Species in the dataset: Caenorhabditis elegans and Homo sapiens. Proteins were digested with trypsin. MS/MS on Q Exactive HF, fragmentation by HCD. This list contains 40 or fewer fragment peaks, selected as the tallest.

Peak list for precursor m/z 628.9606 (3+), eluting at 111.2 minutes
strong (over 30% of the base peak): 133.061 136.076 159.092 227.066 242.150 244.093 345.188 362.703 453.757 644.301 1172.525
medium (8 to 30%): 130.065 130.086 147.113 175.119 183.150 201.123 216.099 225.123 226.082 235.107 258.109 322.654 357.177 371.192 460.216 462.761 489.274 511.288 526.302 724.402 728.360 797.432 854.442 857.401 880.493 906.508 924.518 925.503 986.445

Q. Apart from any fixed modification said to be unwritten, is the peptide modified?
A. No, none to report.

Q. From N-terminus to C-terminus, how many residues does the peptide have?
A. Length: 15 residues.

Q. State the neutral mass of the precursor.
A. Taking the proton mass 1.00728 off the m/z and then multiplying by 3 gives 1883.860 Da.

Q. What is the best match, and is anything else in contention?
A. {"DQLQEVWEESDHLEK": 0.99}

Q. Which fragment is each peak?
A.
* 130.086 = y1-NH3
* 147.113 = y1
* 159.092 = imm. W
* 216.099 = a2
* 226.082 = b2-H2O
* 227.066 = b2-NH3
* 244.093 = b2
* 357.177 = b3
* 371.192 = int(LQE)
* 526.302 = y4
* 728.360 = y6
* 857.401 = y7
* 986.445 = y8
* 1172.525 = y9

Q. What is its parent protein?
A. NUCleoBindin homolog (nucb-1, Q8MQ51, Caenorhabditis elegans), residues 239 to 253; the same sequence is also encoded elsewhere (other genes: 1).

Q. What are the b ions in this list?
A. b2 and b3.

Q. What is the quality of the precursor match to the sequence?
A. Computed m/z 628.9585, giving +3.3 ppm error.